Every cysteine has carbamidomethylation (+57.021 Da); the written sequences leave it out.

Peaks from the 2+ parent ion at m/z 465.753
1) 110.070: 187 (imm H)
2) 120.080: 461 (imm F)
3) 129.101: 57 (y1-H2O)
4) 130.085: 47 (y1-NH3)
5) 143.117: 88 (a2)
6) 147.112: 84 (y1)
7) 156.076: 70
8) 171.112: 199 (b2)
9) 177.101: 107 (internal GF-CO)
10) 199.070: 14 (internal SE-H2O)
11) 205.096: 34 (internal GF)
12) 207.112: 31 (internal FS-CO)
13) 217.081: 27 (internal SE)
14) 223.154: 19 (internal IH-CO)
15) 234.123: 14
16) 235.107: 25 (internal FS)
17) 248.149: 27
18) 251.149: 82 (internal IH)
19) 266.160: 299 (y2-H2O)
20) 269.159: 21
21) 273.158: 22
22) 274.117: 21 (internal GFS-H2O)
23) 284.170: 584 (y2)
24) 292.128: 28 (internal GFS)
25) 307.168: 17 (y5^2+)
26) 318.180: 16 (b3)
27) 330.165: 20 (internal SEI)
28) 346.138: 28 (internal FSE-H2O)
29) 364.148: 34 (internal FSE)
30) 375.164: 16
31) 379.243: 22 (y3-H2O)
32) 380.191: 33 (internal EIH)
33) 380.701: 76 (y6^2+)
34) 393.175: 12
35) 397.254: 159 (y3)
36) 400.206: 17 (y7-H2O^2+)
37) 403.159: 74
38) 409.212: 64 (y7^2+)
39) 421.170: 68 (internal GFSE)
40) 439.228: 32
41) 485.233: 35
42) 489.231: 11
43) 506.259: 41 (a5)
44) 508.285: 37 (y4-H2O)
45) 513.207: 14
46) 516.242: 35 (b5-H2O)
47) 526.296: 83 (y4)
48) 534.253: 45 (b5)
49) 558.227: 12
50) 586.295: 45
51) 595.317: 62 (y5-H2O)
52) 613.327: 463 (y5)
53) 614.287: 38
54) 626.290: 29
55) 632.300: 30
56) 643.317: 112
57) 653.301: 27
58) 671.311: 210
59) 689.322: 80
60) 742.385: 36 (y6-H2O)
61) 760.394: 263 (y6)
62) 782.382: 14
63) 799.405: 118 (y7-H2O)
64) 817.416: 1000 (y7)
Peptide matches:
#1 IGFSEIHK, probability 0.99
Explained intensity: 84%; Cleavages seen: 7 of 7; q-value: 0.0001; Organism: Flavobacterium johnsoniae; Measured neutral mass: 929.491 Da; Order not shown by the fragments: none

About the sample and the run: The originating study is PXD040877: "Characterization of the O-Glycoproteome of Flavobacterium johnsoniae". organism=Flavobacterium johnsoniae UW101. Sample details: strain: UW101; material: soluble fraction; extract: SDS-PAGE gel bands, trypsin digest. The proteins were cleaved with trypsin. MS used: Orbitrap Fusion Lumos.